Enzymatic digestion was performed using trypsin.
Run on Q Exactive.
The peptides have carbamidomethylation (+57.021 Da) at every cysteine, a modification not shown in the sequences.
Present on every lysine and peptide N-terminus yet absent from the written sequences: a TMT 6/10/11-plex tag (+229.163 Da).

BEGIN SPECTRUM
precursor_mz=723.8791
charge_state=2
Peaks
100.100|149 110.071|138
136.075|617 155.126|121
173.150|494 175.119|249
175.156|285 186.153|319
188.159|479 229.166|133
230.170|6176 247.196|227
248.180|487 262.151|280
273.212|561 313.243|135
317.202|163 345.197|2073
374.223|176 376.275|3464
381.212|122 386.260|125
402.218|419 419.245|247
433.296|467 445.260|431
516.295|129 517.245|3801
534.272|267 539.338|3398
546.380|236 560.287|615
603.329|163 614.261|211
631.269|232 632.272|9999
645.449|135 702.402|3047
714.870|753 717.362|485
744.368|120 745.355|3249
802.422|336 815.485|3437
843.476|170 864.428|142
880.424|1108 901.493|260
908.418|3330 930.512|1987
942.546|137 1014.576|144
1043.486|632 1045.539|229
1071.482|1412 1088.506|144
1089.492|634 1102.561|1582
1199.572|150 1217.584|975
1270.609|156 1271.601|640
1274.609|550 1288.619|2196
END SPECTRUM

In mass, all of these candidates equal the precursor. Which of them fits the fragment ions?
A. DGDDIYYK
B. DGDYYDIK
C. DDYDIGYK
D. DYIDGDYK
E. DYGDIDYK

Chosen: A (DGDDIYYK). The b and y ion matches total 14 for A, 8 for B, 6 for C, 6 for D and 6 for E.

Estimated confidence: almost certain
Annotated peaks: 136.075 -> imm Y; 230.170 -> cleaved tag; 317.202 -> a1; 345.197 -> b1; 374.223 -> a2; 376.275 -> y1; 402.218 -> b2; 517.245 -> b3; 539.338 -> y2; 614.261 -> b4-H2O; 632.272 -> b4; 702.402 -> y3; 714.870 -> p-H2O++; 717.362 -> a5; 745.355 -> b5; 815.485 -> y4; 880.424 -> a6; 908.418 -> b6; 930.512 -> y5; 1043.486 -> a7; 1045.539 -> y6; 1071.482 -> b7; 1102.561 -> y7